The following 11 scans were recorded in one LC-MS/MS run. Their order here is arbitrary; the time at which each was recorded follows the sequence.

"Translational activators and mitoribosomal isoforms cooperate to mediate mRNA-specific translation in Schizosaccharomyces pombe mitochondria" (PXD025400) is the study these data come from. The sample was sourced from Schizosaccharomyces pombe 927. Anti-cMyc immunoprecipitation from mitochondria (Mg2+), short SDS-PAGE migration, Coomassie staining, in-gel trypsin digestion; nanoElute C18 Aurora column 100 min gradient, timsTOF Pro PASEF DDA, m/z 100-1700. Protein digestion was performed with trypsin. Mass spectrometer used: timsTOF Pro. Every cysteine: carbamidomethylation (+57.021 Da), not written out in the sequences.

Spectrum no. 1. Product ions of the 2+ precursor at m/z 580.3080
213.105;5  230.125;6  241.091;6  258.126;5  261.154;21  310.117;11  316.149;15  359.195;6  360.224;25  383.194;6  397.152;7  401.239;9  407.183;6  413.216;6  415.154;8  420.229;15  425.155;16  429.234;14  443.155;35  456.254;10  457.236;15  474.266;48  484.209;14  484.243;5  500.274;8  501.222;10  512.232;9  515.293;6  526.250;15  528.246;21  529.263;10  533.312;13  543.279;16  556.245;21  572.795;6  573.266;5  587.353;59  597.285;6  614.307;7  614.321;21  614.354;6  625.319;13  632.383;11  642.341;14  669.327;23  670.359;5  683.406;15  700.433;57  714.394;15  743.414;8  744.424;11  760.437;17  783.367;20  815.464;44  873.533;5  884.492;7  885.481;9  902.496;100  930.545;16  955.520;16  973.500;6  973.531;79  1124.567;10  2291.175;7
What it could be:
1. WASDLLNVNK (secure)
Peak identities:
* 902.50 = y8
* 973.53 = y9
* 587.35 = y5
* 700.43 = y6
* 474.27 = y4
* 815.46 = y7
* 360.22 = y3
* 261.15 = y2
* 783.37 = b7-NH3
* 955.52 = y9-H2O
* 457.24 = y4-NH3
* 316.15 = SDL internal
* 683.41 = y6-NH3
* 429.23 = SDLL internal
* 456.25 = y4-H2O
* 884.49 = y8-H2O
* 230.13 = a2
* 573.27 = b5
* 258.13 = b2
Further peaks fit a co-eluting peptide: ETGLQVICIK, charge 2, m/z 580.82; its peaks: y3 420.23, b5 529.26, y4 533.31, y5 632.38, y6 760.44, y8 930.55
RT (min): 66.0

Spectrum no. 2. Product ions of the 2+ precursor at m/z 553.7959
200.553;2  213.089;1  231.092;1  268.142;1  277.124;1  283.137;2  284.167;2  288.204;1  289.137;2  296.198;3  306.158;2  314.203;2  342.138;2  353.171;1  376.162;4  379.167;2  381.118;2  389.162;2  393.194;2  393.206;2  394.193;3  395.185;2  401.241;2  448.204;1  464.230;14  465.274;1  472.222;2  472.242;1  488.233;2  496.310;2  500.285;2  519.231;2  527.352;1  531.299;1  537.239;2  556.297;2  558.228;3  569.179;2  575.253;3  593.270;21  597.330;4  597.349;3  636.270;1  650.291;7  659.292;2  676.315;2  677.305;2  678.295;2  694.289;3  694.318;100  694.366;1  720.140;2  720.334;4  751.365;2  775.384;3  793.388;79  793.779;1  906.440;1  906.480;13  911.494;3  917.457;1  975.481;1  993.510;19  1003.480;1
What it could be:
1. LSIVTEASMR (secure)
Peak identities:
* 694.32 = y6
* 793.39 = y7
* 593.27 = y5
* 993.51 = y9
* 464.23 = y4
* 906.48 = y8
* 376.16 = y3-NH3
* 296.20 = b3-H2O
* 775.38 = y7-H2O
* 575.25 = y5-H2O
* 289.14 = y2-NH3
* 401.24 = SIVT internal
* 676.32 = y6-H2O
* 306.16 = y2
* 393.19 = y3
* 496.31 = b5-H2O
* 677.31 = y6-NH3
* 314.20 = b3
* 975.48 = y9-H2O
RT (min): 58.6

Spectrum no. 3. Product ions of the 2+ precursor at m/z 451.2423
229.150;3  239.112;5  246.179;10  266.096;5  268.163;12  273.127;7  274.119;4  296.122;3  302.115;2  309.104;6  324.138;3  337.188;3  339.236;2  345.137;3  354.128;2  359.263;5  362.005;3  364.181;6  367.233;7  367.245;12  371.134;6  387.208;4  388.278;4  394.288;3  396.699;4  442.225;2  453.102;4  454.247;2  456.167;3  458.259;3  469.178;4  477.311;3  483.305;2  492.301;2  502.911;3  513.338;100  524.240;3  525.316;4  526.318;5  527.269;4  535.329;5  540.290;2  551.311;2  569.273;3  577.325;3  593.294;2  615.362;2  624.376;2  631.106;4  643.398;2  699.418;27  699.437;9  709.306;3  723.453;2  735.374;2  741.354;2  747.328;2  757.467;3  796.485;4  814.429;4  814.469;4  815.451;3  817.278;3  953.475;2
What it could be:
1. SDWPGLVK (probable)
Peak identities:
* 513.34 = y5
* 699.42 = y6
* 268.16 = PGL internal
* 246.18 = y2
* 367.23 = PGLV internal
* 371.13 = b3-H2O
* 359.26 = y3
* 274.12 = DW-CO internal
* 229.15 = y2-NH3
* 302.12 = DW internal
* 454.25 = WPGL internal
RT (min): 59.9

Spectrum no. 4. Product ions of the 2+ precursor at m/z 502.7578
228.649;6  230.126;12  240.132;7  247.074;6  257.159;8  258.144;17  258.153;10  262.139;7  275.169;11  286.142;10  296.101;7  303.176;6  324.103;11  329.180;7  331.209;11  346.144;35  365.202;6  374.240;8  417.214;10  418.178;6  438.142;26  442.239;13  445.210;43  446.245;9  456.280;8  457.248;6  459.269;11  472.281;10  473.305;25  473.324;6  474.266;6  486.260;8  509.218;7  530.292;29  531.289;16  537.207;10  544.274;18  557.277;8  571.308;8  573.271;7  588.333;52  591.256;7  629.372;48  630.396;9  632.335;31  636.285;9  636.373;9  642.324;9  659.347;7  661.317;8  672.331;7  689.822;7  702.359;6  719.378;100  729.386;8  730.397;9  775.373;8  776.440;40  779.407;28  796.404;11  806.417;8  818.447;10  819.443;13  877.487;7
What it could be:
1. DAVMDVVQK (secure)
Peak identities:
* 719.38 = y6
* 588.33 = y5
* 445.21 = VMDV internal
* 346.14 = VMD internal
* 473.31 = y4
* 258.14 = a3
* 275.17 = y2
* 286.14 = b3
* 818.45 = y7
* 571.31 = y5-NH3
* 374.24 = y3
* 456.28 = y4-NH3
* 257.16 = y2-H2O
* 228.65 = y4-NH3(2+)
* 702.36 = y6-NH3
RT (min): 52.7

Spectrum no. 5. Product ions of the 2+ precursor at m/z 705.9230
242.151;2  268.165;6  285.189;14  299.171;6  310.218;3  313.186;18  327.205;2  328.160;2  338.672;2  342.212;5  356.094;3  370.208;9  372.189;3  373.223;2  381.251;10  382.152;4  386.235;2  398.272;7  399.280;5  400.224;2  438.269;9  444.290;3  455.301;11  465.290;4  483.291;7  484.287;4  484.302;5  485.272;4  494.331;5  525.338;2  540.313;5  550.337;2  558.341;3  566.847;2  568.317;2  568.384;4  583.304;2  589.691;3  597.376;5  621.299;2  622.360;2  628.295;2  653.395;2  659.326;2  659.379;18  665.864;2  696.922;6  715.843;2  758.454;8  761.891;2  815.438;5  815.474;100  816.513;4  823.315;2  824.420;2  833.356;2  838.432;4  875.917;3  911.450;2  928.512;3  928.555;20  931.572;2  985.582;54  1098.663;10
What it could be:
1. AGALLGIGVTNVAVR (secure)
Peak identities:
* 815.47 = y8
* 985.58 = y10
* 928.56 = y9
* 313.19 = b4
* 659.38 = y6
* 285.19 = a4
* 1098.66 = y11
* 758.45 = y7
* 483.29 = b6
* 696.92 = prec-H2O(2+)
* 597.38 = y12-H2O(2+)
* 465.29 = b6-H2O
* 484.29 = y10-H2O(2+)
* 372.19 = GVTN internal
* 558.34 = y5
* 444.29 = y4
* 653.40 = b8
* 327.21 = GIGV internal
* 242.15 = GAL internal
RT (min): 78.2

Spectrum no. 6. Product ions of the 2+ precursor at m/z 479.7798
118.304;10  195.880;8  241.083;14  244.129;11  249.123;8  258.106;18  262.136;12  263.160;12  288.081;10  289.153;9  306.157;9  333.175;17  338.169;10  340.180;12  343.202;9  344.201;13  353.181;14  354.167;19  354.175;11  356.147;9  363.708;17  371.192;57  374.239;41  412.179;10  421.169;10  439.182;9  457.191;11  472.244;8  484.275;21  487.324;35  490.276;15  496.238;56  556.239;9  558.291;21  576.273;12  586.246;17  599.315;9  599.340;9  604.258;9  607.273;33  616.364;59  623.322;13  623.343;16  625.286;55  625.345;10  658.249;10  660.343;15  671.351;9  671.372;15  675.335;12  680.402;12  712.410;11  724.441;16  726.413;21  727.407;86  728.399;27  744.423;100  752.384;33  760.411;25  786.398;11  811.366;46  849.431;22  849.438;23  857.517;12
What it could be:
1. TLQEILNK (secure)
Peak identities:
* 744.42 = y6
* 727.41 = y6-NH3
* 616.36 = y5
* 371.19 = LQE internal
* 374.24 = y3
* 487.32 = y4
* 484.28 = LQEI internal
* 726.41 = y6-H2O
* 363.71 = y6-H2O(2+)
* 353.18 = LQE-H2O internal
* 857.52 = y7
* 680.40 = b6-H2O
* 244.13 = y2-NH3
* 343.20 = b3
* 599.34 = y5-NH3
* 472.24 = b4
Further peaks fit a co-eluting peptide: FWEYADK, charge 2, m/z 479.72; its peaks: y3 333.18, y4 496.24, y5 625.29, y6 811.37
RT (min): 54.0

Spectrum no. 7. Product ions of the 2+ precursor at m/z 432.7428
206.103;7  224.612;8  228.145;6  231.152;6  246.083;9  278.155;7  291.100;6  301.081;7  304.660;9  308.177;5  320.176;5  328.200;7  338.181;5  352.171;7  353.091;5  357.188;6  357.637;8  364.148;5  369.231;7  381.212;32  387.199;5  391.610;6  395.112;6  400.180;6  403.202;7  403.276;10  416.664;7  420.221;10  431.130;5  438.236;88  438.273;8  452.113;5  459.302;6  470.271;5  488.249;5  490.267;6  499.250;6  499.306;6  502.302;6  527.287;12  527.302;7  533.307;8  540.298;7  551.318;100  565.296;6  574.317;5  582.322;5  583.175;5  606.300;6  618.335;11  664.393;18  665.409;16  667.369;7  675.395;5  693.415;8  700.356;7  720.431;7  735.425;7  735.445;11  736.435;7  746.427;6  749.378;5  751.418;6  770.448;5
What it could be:
1. EALLGFSK (secure)
Peak identities:
* 551.32 = y5
* 438.24 = y4
* 381.21 = y3
* 664.39 = y6
* 735.45 = y7
* 420.22 = y4-H2O
* 533.31 = y5-H2O
* 700.36 = b7-H2O
RT (min): 59.5

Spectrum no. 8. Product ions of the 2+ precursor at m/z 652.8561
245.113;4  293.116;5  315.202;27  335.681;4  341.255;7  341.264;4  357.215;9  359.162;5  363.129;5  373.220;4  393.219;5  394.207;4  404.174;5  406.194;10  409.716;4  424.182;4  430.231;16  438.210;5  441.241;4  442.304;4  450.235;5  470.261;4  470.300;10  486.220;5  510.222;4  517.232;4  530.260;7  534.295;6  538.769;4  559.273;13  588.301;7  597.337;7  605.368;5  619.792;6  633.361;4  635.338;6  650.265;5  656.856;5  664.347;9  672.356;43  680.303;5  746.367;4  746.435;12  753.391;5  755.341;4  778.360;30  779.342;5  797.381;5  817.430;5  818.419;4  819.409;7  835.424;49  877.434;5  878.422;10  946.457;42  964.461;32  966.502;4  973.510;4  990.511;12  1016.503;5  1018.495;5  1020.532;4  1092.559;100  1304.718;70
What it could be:
1. LVKEYIEDPAK (secure)
Peak identities:
* 1092.56 = y9
* 1304.72 = prec
* 835.42 = y7
* 672.36 = y6
* 946.46 = y8-H2O
* 964.46 = y8
* 315.20 = y3
* 430.23 = y4
* 559.27 = y5
* 990.51 = b8
* 746.44 = b6
* 470.30 = b4
* 357.22 = VKE internal
* 341.26 = b3
* 534.30 = KEYI internal
* 605.37 = a5
* 293.12 = EY internal
* 633.36 = b5
* 442.30 = a4
RT (min): 45.7

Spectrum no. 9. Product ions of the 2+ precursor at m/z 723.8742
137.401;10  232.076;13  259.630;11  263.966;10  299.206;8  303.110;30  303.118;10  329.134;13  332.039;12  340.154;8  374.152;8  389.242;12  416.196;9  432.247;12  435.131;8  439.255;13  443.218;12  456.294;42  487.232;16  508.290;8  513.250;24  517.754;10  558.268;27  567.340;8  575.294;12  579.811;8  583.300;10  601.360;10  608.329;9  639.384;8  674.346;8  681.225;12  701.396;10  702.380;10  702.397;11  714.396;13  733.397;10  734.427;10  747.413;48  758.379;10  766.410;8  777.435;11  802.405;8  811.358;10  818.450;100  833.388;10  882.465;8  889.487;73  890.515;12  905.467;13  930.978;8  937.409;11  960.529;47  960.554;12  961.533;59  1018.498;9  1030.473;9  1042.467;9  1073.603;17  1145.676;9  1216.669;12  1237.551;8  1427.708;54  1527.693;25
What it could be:
1. ACAALAAAYQPLAR (secure)
Peak identities:
* 818.45 = y7
* 889.49 = y8
* 747.41 = y6
* 960.53 = y9
* 456.29 = y4
* 303.11 = b3
* 558.27 = b6
* 1073.60 = y10
* 487.23 = b5
* 232.08 = b2
* 416.20 = CAAL internal
* 374.15 = b4
RT (min): 64.1

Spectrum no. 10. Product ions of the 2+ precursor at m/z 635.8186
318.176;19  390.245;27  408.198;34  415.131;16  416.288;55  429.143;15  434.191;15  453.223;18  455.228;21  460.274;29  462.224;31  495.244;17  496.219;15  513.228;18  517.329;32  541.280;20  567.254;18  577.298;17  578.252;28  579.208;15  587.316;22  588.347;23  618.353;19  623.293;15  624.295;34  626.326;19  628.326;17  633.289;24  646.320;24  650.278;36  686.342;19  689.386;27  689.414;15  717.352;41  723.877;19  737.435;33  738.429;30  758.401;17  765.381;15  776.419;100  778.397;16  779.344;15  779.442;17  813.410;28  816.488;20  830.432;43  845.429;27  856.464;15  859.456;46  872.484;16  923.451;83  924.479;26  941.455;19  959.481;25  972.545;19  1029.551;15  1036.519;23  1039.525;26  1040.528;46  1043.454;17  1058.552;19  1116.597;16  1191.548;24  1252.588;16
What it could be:
1. YALM[+15.9949]SGDTGVIK (secure)
Peak identities:
* 776.42 = y8
* 923.45 = y9
* 416.29 = y4
* 859.46 = y9-CH4SO
* 517.33 = y5
* 462.22 = y9(2+)
* 689.39 = y7
* 1036.52 = y10
* 453.22 = y9-H2O(2+)
* 758.40 = y8-H2O
Further peaks fit a co-eluting peptide: VLVELAQQQDK, charge 2, m/z 635.85; its peaks: y5 646.32, y6 717.35, y7 830.43, y8 959.48, y9 1058.55
RT (min): 54.3

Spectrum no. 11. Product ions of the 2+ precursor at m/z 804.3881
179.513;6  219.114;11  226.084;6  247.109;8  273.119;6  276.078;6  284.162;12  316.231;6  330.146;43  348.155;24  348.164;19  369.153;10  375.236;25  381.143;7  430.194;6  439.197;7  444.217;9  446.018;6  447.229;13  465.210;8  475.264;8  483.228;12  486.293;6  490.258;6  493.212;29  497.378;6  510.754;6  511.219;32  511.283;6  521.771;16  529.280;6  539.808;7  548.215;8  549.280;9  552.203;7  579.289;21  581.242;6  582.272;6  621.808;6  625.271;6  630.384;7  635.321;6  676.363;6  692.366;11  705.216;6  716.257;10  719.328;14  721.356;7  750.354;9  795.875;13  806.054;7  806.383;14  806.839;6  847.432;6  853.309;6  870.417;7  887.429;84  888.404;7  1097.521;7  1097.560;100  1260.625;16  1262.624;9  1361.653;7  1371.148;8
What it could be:
1. M[+15.9949]VTYPIPANDDSLR (secure)
Peak identities:
* 1097.56 = y10
* 887.43 = y8
* 330.15 = b3-H2O
* 511.22 = b4
* 493.21 = b4-H2O
* 375.24 = y3
* 348.16 = b3
* 1260.63 = y11
* 719.33 = y6
* 795.88 = prec-NH3(2+)
* 483.23 = a4
* 219.11 = a2
* 444.22 = y8(2+)
* 549.28 = y10(2+)
* 247.11 = b2
* 721.36 = b6
* 1361.65 = y12
* 490.26 = y4
* 621.81 = y11-H2O(2+)
RT (min): 63.3